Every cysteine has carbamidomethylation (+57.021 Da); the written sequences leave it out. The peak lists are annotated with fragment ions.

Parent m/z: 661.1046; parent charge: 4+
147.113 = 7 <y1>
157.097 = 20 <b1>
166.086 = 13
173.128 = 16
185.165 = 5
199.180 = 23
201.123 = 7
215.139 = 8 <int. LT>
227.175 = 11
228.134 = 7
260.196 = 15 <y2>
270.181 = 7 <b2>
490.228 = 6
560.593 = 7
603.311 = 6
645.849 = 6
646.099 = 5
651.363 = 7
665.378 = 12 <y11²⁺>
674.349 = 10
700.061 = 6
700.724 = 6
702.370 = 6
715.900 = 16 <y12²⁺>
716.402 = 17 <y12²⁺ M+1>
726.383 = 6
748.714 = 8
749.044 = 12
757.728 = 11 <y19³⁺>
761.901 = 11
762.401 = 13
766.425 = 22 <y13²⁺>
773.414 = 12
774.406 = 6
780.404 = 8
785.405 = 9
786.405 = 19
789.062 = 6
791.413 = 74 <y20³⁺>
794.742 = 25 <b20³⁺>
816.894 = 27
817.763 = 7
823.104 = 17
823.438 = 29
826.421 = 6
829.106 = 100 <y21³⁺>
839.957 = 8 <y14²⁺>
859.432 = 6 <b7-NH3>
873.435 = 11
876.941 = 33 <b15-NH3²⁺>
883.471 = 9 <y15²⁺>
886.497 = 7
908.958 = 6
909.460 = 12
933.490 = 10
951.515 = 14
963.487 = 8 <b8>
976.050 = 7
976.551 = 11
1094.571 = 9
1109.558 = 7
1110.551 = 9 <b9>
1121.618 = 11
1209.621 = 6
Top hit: [Carbamyl]-ILTERGYSFTTTAEREIVRDIK
Conf.: strong
Formula: C115H189N33O38 | Calculated monoisotopic mass: 2640.3871 Da | Bond coverage: 10 of 21 | Measured neutral mass: 2640.389 Da

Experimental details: The sample is from Homo sapiens. The sample: strain: NB4; material: cells; medium: RPMI-1640; method: label-free nanoLC-MS/MS, Q Exactive, Top10 HCD. Digestion enzyme: trypsin. Fragmentation was carried out by HCD.